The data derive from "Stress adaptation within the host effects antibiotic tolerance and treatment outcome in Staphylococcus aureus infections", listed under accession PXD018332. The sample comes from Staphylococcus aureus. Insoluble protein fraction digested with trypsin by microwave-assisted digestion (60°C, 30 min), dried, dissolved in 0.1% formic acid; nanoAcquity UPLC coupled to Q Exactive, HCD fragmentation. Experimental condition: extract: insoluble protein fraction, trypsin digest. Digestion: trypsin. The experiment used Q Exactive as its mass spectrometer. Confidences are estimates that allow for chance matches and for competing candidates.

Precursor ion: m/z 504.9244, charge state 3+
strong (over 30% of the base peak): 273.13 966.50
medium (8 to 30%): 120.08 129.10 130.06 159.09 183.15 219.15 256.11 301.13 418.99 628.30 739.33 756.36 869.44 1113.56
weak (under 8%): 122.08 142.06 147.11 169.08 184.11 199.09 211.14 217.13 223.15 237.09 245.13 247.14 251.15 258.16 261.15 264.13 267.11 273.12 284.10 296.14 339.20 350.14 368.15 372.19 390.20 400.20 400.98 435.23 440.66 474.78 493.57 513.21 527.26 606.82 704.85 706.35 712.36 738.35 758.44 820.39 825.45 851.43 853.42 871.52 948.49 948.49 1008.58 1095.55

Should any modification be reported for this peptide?
No, none to report.

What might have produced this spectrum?
NWVFPIQTHENK, probability 99%

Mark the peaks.
imm. F 120.08, y1-18 129.10, y1 147.11, imm. W 159.09, internal PI-28 183.15, internal PI 211.14, internal FP-28 217.13, internal VF-28 219.15, internal FP 245.13, internal VF 247.14, y2 261.15, y4^2 264.13, internal HE 267.11, a2 273.13, b2-17 284.10, b2 301.13, internal PIQ 339.20, internal THE-18 350.14, internal THE 368.15, y3-18 372.19, y3 390.20, b3 400.20, y7^2 435.23, y4 527.26, y10^2 606.82, y5 628.30, internal PIQTHE 706.35, y6-18 738.35, y6-17 739.33, y6 756.36, y7-18 851.43, y7 869.44, y8-18 948.49, y8 966.50, y9-18 1095.55, y9 1113.56

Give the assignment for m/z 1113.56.
The identity of the m/z 1113.56 peak is y9: the last 9 residues (FPIQTHENK), charge 1+.

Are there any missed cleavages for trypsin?
None present.

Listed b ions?
b2 and b3.